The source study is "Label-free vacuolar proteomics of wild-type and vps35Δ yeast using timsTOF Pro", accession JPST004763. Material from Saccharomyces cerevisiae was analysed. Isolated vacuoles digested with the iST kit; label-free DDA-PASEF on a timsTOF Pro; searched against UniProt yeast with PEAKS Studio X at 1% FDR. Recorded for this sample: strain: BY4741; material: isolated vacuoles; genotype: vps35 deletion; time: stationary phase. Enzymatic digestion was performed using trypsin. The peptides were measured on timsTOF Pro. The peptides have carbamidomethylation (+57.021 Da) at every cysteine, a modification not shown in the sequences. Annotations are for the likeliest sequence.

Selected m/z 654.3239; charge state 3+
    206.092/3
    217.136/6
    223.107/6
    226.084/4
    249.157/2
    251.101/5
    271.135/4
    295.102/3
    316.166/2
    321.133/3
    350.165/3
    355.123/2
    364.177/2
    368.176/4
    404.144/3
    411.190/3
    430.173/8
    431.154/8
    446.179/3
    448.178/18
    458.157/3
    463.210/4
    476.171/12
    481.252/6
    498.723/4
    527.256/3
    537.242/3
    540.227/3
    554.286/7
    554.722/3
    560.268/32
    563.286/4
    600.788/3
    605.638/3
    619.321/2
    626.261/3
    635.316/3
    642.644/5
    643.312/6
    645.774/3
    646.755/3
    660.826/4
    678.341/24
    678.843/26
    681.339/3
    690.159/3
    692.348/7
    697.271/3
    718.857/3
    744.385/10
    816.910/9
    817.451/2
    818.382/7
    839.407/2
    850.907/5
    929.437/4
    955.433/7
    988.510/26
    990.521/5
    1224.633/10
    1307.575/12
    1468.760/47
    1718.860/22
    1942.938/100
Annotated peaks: 463.210 y_4 | 560.268 y_5 | 744.385 y_7 | 988.510 y_9 | 563.286 y_10^2 | 1224.633 y_11 | 678.341 y_12^2 | 1468.760 y_13 | 1718.860 y_15 | 223.107 y_4-H2O^2 | 554.286 y_10-H2O^2 | 226.084 b_2-NH3 | 476.171 b_4-NH3 | 818.382 b_7-H2O | 955.433 b_8-H2O | 600.788 b_10-NH3^2 | 692.348 b_12-H2O^2 | 251.101 int. SY | 316.166 int. PFA | 368.176 int. MVH | 481.252 int. VHPF | 678.843 y_12^2 M+1
Proposed sequence: QNSYIMVHPFALPSNDK
P(correct): 99%
Modified residues: none; Elemental formula: C88H133N23O26S; Calculated monoisotopic mass: 1959.9513 Da; Precursor error: -0.7 ppm; Intensity explained: 50%; Protein match: Ammonia transport outward protein 2 (ATO2, P32907); Precursor neutral mass: 1959.950 Da; Residues whose order the peaks leave open: Q1-N2, S3-Y4, P9-F10, A11-L12, S14-K17